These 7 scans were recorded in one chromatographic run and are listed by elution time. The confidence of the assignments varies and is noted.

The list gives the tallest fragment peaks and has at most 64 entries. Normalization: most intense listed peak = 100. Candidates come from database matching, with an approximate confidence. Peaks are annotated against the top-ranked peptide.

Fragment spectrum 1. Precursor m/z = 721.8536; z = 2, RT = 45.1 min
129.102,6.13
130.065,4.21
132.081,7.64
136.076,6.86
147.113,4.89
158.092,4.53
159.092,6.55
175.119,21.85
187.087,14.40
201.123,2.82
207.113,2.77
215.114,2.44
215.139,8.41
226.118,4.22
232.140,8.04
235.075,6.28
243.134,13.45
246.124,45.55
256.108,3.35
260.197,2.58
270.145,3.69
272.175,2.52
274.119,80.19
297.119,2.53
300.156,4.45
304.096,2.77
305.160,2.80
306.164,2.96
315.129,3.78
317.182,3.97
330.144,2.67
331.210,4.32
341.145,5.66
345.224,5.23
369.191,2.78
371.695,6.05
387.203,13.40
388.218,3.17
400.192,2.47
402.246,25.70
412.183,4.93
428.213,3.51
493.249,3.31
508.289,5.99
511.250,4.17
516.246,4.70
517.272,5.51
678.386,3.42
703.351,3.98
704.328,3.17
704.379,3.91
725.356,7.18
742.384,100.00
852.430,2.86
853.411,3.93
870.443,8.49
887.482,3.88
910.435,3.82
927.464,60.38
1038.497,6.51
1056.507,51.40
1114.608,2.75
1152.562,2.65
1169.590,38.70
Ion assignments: 175.12 (y(1) +R); 232.14 (y(2) +G); 331.21 (y(3) +V); 402.25 (y(4) +A); 517.27 (y(5) +D); 742.38 (y(7) +PQ); 371.70 (y(7)²⁺); 870.44 (y(8) +Q); 927.46 (y(9) +G); 1056.51 (y(10) +E); 1169.59 (y(11) +L); 274.12 (b(2) +SW); 387.20 (b(3) +L); 516.25 (b(4) +E); 158.09 (y(1)-NH3); 215.11 (y(2)-NH3); 725.36 (y(7)-NH3); 852.43 (y(8)-H2O); 853.41 (y(8)-NH3); 910.44 (y(9)-NH3); 1038.50 (y(10)-H2O); 1152.56 (y(11)-NH3); 256.11 (b(2)-H2O); 369.19 (b(3)-H2O); 246.12 (a(2)); 215.14 (internal-LE-CO); 226.12 (internal-QP); 243.13 (internal-LE); 297.12 (internal-EGQ-H2O); 300.16 (internal-LEG); 315.13 (internal-EGQ); 341.15 (internal-PQD); 412.18 (internal-EGQP); 428.21 (internal-LEGQ); 511.25 (internal-PQDAV); 159.09 (imm(W))
Suggested sequence: SWLEGQPQDAVGR [0.99]
Mods: none | Error: -1.6 ppm | Source protein: DnaJ homolog subfamily C member 17 (DNAJC17, Q9NVM6)

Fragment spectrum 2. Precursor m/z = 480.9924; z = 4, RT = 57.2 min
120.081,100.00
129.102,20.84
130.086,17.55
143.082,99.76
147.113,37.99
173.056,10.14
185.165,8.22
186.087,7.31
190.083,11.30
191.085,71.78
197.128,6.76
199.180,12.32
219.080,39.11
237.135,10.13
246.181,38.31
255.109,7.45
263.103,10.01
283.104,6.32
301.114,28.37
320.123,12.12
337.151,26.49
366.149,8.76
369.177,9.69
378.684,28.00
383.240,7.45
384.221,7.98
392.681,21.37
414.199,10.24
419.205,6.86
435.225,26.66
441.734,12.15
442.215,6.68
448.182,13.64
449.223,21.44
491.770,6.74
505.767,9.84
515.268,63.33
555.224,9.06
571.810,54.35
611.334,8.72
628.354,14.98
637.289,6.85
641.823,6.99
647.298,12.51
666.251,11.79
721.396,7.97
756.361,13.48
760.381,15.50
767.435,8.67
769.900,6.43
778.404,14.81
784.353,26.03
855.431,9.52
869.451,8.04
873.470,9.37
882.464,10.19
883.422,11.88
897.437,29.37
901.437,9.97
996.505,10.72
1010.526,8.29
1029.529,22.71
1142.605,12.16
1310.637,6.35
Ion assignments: 147.11 (y(1) +K); 246.18 (y(2) +V); 383.24 (y(3) +H); 611.33 (y(5) +PM); 767.44 (y(6) +R); 384.22 (y(6)²⁺); 882.46 (y(7) +D); 441.73 (y(7)²⁺); 1029.53 (y(8) +F); 515.27 (y(8)²⁺); 1142.61 (y(9) +L); 571.81 (y(9)²⁺); 628.35 (y(10)²⁺ +L); 778.40 (y(13)²⁺ +N(+0.98)GQ); 219.08 (b(2) +SM); 366.15 (b(3) +F); 666.25 (b(6) +N(+0.98)GQ); 129.10 (y(1)-H2O); 130.09 (y(1)-NH3); 769.90 (y(13)-NH3²⁺); 647.30 (b(11)-NH3²⁺); 191.09 (a(2)); 173.06 (internal-N(+0.98)G); 186.09 (internal-GQ); 237.14 (internal-HV); 263.10 (internal-FN(+0.98)); 301.11 (internal-N(+0.98)GQ); 320.12 (internal-FN(+0.98)G); 414.20 (internal-N(+0.98)GQL); 419.21 (internal-FDR); 448.18 (internal-FN(+0.98)GQ); 120.08 (imm(F))
Suggested sequence: SMFN(+0.98)GQLLFDRPMHVK [0.80]; alternatively SMFNGQ(+0.98)LLFDRPMHVK [0.20]
Source protein: Heterogeneous nuclear ribonucleoprotein M (HNRNPM, P52272)

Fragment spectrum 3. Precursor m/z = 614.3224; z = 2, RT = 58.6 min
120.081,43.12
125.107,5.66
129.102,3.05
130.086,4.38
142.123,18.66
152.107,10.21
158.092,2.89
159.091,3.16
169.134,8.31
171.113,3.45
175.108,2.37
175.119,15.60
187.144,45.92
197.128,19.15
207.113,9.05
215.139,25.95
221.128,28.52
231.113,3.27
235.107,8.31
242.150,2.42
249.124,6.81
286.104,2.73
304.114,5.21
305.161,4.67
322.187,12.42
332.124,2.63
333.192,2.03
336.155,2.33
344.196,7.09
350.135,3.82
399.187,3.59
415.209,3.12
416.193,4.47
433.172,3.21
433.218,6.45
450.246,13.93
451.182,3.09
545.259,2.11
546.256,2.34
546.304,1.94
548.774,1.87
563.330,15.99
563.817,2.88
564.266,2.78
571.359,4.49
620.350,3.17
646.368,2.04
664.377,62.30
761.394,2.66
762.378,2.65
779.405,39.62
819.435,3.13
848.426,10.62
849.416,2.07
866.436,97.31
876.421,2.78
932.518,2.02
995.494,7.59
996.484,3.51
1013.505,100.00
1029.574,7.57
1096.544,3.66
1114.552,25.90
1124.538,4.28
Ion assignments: 175.12 (y(1) +R); 322.19 (y(2) +F); 450.25 (y(3) +Q); 563.33 (y(4) +L); 664.38 (y(5) +T); 779.41 (y(6) +D); 866.44 (y(7) +S); 1013.51 (y(8) +F); 1114.55 (y(9) +T); 215.14 (b(2) +LT); 564.27 (b(5) +FSD); 158.09 (y(1)-NH3); 305.16 (y(2)-NH3); 433.22 (y(3)-NH3); 546.30 (y(4)-NH3); 646.37 (y(5)-H2O); 761.39 (y(6)-H2O); 762.38 (y(6)-NH3); 848.43 (y(7)-H2O); 849.42 (y(7)-NH3); 995.49 (y(8)-H2O); 996.48 (y(8)-NH3); 1096.54 (y(9)-H2O); 548.77 (y(9)-H2O²⁺); 197.13 (b(2)-H2O); 344.20 (b(3)-H2O); 546.26 (b(5)-H2O); 187.14 (a(2)); 207.11 (internal-FS-CO); 221.13 (internal-TF-CO); 231.11 (internal-TF-H2O); 235.11 (internal-FS); 242.15 (internal-LQ); 249.12 (internal-TF); 286.10 (internal-SDT-H2O); 304.11 (internal-SDT); 332.12 (internal-FSD-H2O); 336.16 (internal-TFS); 350.14 (internal-FSD); 451.18 (internal-TFSD); 120.08 (imm(F))
Suggested sequence: LTFSDTLQFR [0.99]
Mods: none | Error: +0.6 ppm | Source protein: Unconventional myosin-If (MYO1F, O00160)

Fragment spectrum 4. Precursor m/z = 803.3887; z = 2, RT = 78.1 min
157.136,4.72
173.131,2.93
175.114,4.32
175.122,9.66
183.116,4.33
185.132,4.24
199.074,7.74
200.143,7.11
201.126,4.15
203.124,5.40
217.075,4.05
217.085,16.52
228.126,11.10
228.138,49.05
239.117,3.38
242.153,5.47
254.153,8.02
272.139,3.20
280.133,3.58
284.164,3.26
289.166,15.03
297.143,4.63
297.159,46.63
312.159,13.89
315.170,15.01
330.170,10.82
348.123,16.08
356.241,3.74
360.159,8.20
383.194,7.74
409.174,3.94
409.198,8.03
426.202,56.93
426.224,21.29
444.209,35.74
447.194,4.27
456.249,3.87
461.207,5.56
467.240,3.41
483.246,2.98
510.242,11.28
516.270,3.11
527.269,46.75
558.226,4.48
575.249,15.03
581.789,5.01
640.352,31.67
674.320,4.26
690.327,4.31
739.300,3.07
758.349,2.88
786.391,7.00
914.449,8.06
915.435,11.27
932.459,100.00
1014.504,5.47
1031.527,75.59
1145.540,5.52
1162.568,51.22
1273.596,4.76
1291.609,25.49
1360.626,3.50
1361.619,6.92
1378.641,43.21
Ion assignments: 289.17 (y(2) +NR); 426.22 (y(3) +H); 527.27 (y(4) +T); 640.35 (y(5) +I); 932.46 (y(7) +EY); 1031.53 (y(8) +V); 516.27 (y(8)²⁺); 1162.57 (y(9) +M); 581.79 (y(9)²⁺); 1291.61 (y(10) +E); 1378.64 (y(11) +S); 228.14 (b(2) +(+43.01)-AL); 315.17 (b(3) +S); 444.21 (b(4) +E); 575.25 (b(5) +M); 674.32 (b(6) +V); 272.14 (y(2)-NH3); 409.20 (y(3)-NH3); 510.24 (y(4)-NH3); 786.39 (y(6)-NH3); 914.45 (y(7)-H2O); 915.44 (y(7)-NH3); 1014.50 (y(8)-NH3); 1145.54 (y(9)-NH3); 1273.60 (y(10)-H2O); 1360.63 (y(11)-H2O); 1361.62 (y(11)-NH3); 297.16 (b(3)-H2O); 426.20 (b(4)-H2O); 348.12 (internal-SEM); 360.16 (internal-EMV); 447.19 (internal-SEMV); 461.21 (internal-LSEM)
Suggested sequence: (+43.01)-ALSEMVEYITHNR [0.99]
Mods: carbamylation on the N-terminus | Error: +0.7 ppm | Source protein: Serine/threonine-protein phosphatase 2A 56 kDa regulatory subunit gamma isoform (PPP2R5C, Q13362)

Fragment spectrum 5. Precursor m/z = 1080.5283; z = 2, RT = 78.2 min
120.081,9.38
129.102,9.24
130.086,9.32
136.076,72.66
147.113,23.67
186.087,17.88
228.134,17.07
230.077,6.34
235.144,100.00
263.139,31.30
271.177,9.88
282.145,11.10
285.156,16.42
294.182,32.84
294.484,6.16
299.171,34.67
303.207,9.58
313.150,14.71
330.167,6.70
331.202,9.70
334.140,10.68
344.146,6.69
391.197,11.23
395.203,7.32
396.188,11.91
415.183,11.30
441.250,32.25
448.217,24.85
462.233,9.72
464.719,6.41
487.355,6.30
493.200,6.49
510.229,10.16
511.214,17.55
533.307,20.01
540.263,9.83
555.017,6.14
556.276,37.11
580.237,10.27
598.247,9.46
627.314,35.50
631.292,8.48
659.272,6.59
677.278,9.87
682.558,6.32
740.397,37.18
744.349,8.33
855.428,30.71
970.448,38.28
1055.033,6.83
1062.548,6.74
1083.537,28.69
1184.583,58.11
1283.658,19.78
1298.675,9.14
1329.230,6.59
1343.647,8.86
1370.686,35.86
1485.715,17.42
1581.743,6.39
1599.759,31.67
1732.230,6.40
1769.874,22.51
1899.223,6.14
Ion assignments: 147.11 (y(1) +K); 294.18 (y(2) +F); 441.25 (y(3) +F); 556.28 (y(4) +D); 627.31 (y(5) +A); 740.40 (y(6) +L); 855.43 (y(7) +D); 970.45 (y(8) +D); 1083.54 (y(9) +L); 1184.58 (y(10) +T); 1283.66 (y(11) +V); 1370.69 (y(12) +S); 1485.72 (y(13) +D); 1599.76 (y(14) +N); 1769.87 (y(16) +GL); 263.14 (b(2) +YV); 391.20 (b(3) +Q); 448.22 (b(4) +G); 129.10 (y(1)-H2O); 130.09 (y(1)-NH3); 1581.74 (y(14)-H2O); 235.14 (a(2)); 186.09 (internal-QG); 228.13 (internal-VQ); 230.08 (internal-ND); 285.16 (internal-VQG); 299.17 (internal-QGL); 330.17 (internal-TLD); 334.14 (internal-ADF); 344.15 (internal-LDD); 415.18 (internal-DDLA); 120.08 (imm(F)); 136.08 (imm(Y))
Suggested sequence: YVQGLNDSVTLDDLADFFK [0.99]
Mods: none | Error: -0.1 ppm | Source protein: RNA-binding protein EWS (EWSR1, Q01844)

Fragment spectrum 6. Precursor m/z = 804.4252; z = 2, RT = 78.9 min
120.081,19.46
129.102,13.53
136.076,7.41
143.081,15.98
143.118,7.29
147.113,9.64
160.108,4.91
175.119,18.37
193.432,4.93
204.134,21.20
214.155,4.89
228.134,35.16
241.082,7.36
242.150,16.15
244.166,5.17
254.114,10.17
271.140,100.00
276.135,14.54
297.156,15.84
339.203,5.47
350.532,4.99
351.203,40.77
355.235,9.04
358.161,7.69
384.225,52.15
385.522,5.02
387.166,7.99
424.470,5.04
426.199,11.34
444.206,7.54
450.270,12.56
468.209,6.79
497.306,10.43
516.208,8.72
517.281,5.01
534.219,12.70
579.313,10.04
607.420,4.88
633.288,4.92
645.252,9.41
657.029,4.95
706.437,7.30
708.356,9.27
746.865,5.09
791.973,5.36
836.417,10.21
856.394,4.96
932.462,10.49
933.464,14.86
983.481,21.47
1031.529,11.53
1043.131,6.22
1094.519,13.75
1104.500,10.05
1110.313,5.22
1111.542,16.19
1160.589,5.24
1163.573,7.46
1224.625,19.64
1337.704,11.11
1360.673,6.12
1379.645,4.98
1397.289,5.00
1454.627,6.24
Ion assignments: 147.11 (y(1) +K); 204.13 (y(2) +G); 351.20 (y(3) +F); 450.27 (y(4) +V); 579.31 (y(5) +E); 708.36 (y(6) +E); 836.42 (y(7) +Q); 983.48 (y(8) +F); 1111.54 (y(9) +Q); 1224.63 (y(10) +L); 1337.70 (y(11) +L); 143.08 (b(1) +(+43.01)-V); 271.14 (b(2) +Q); 384.23 (b(3) +L); 497.31 (b(4) +L); 129.10 (y(1)-H2O); 1094.52 (y(9)-NH3); 254.11 (b(2)-NH3); 214.16 (internal-QL-CO); 242.15 (internal-QL); 276.14 (internal-QF); 355.24 (internal-QLL); 358.16 (internal-EEV); 534.22 (internal-FQEE); 120.08 (imm(F))
Suggested sequence: (+43.01)-VQLLQFQEEVFGK [0.99]
Mods: carbamylation on the N-terminus | Error: +0.2 ppm | Source protein: SWI/SNF complex subunit SMARCC2 (SMARCC2, Q8TAQ2)

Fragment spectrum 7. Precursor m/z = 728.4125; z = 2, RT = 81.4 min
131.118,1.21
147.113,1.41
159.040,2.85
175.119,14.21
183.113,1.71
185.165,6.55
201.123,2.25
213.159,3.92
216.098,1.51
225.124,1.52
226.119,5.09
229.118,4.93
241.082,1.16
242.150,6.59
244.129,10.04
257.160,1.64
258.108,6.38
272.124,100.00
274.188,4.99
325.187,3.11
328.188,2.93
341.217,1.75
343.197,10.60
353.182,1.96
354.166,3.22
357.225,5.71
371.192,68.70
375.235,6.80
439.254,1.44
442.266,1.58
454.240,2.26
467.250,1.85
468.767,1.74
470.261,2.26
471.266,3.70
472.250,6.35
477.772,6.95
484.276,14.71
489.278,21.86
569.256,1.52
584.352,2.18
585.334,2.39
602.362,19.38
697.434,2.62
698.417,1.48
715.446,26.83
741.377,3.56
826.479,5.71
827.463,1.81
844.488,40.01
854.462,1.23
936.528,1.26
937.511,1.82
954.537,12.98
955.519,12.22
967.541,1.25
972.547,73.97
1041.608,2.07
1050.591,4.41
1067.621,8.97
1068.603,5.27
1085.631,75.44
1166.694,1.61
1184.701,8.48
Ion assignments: 175.12 (y(1) +R); 274.19 (y(2) +V); 375.24 (y(3) +T); 489.28 (y(4) +N); 602.36 (y(5) +I); 715.45 (y(6) +L); 844.49 (y(7) +E); 972.55 (y(8) +Q); 1085.63 (y(9) +I); 1184.70 (y(10) +V); 159.04 (b(1) +(+43.01)-D); 272.12 (b(2) +L); 371.19 (b(3) +V); 484.28 (b(4) +I); 741.38 (b(6) +QE); 854.46 (b(7) +L); 967.54 (b(8) +I); 257.16 (y(2)-NH3); 357.23 (y(3)-H2O); 471.27 (y(4)-H2O); 472.25 (y(4)-NH3); 584.35 (y(5)-H2O); 585.33 (y(5)-NH3); 697.43 (y(6)-H2O); 698.42 (y(6)-NH3); 826.48 (y(7)-H2O); 827.46 (y(7)-NH3); 954.54 (y(8)-H2O); 955.52 (y(8)-NH3); 477.77 (y(8)-H2O²⁺); 1067.62 (y(9)-H2O); 1068.60 (y(9)-NH3); 1166.69 (y(10)-H2O); 353.18 (b(3)-H2O); 244.13 (a(2)); 343.20 (a(3)); 183.11 (internal-TV-H2O); 185.17 (internal-LV-CO); 201.12 (internal-TV); 213.16 (internal-LV); 216.10 (internal-NT); 242.15 (internal-IQ); 258.11 (internal-QE); 341.22 (internal-VIQ); 442.27 (internal-LINT); 470.26 (internal-VIQE)
Suggested sequence: (+43.01)-DLVIQELINTVR [0.99]
Mods: carbamylation on the N-terminus | Error: +0.8 ppm | Source protein: Dynamin-2 (DNM2, P50570)

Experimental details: Organism of origin: Homo sapiens. Sample conditions: clinical group: histologically normal; time: adult; material: CD4+ T cells; extract: basic reversed-phase peptide fractionation; method: basic reversed-phase fractionation, LTQ Orbitrap Elite; fraction: 14. Fragmentation by HCD.